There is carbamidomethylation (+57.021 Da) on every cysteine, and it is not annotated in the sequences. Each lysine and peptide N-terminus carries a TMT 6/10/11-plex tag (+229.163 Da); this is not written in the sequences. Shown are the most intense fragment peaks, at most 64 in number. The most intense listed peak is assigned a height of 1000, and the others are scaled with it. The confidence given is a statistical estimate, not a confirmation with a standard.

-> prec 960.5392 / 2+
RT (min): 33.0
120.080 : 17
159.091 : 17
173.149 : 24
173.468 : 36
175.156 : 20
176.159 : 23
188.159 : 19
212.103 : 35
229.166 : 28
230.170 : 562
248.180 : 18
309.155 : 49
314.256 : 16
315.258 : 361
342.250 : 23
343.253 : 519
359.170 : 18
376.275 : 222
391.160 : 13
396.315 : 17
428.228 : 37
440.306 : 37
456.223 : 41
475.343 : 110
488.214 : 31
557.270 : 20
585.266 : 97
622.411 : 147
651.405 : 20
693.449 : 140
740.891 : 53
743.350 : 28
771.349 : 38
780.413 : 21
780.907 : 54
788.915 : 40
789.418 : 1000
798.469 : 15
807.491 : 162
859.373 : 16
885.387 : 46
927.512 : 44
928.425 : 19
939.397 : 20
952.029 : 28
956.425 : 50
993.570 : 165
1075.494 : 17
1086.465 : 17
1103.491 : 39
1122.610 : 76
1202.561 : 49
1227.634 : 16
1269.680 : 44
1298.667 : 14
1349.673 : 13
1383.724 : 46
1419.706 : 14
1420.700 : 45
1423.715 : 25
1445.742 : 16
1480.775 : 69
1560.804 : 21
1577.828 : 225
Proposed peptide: IPPNFEWNAFVK (confidence 0.99)
Monoisotopic mass: 1919.0711 Da; Precursor mass error: -3.8 ppm; From protein: PH domain-containing protein (CTHT_0043960, G0S8Z2); Species: Chaetomium thermophilum; Order taken from the database: none
Assigned peaks: 376.275 y1; 475.343 y2; 622.411 y3; 693.449 y4; 807.491 y5; 993.570 y6; 1122.610 y7; 1269.680 y8; 1383.724 y9; 1480.775 y10; 740.891 y10 2+; 1577.828 y11; 789.418 y11 2+; 343.253 b1; 440.306 b2; 651.405 b4; 798.469 b5; 927.512 b6; 1227.634 b8; 1298.667 b9; 1445.742 b10; 1560.804 y11-NH3; 780.413 y11-H2O 2+; 780.907 y11-NH3 2+; 315.258 a1; 952.029 p-NH3 2+; 212.103 internal-PN; 309.155 internal-PPN; 359.170 internal-PNF; 391.160 internal-NFE; 456.223 internal-PPNF; 488.214 internal-PNFE; 585.266 internal-PPNFE; 771.349 internal-PPNFEW; 120.080 imm F; 159.091 imm W; 230.170 intact tag

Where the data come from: Organism of origin: Thermochaetoides thermophila. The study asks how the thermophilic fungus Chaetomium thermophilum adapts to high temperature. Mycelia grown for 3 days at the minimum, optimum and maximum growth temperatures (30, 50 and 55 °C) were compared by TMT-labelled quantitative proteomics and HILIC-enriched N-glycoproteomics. Mycelium ground in liquid nitrogen, phenol extraction, trypsin digestion, TMT-10plex labelling, high-pH reversed-phase fractionation; HILIC glycopeptide enrichment with PNGase F deglycosylation; nanoLC-MS/MS data-dependent acquisition on Orbitrap. Digest: trypsin. Recorded with HCD fragmentation (instrument: Q Exactive Plus).